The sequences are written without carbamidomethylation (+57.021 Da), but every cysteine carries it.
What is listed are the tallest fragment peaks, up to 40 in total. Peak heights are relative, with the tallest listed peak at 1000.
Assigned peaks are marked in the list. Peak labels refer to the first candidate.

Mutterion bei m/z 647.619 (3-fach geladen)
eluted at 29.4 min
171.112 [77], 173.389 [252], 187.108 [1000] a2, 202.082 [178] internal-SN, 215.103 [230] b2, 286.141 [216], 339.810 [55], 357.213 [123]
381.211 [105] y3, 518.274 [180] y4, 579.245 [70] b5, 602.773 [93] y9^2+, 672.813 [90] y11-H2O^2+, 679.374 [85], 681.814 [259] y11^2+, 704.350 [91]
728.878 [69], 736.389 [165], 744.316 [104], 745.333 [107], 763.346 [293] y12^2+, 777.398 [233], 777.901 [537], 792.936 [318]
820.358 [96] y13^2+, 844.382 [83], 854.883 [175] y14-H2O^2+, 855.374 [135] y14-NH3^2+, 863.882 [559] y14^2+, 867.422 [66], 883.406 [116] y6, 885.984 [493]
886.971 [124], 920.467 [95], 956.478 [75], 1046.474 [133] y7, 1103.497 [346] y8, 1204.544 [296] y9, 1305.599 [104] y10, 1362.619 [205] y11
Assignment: DVSNYGTTGYYW(+15.99)HYAK
Match confidence: long shot, 35%
Runners-up: none in contention
Measured neutral mass: 1939.835 Da

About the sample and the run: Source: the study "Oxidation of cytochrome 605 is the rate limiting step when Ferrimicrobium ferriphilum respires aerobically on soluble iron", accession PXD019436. Sample: Ferrimicrobium acidiphilum DSM 19497. Cells lysed in 1% SDS with sonication, reduced with TCEP, alkylated with iodoacetamide, chloroform-methanol precipitated, trypsin digested, SepPak cleaned, basic reverse phase fractionated into 12 fractions; nano C18 LC on Orbitrap Fusion, DDA HCD. Sample conditions: run type: fraction series; strain: DSM 19497; material: cells; fraction: basic reverse phase fraction 10. The digesting enzyme was trypsin. MS instrument: Orbitrap Fusion | fragmentation: HCD.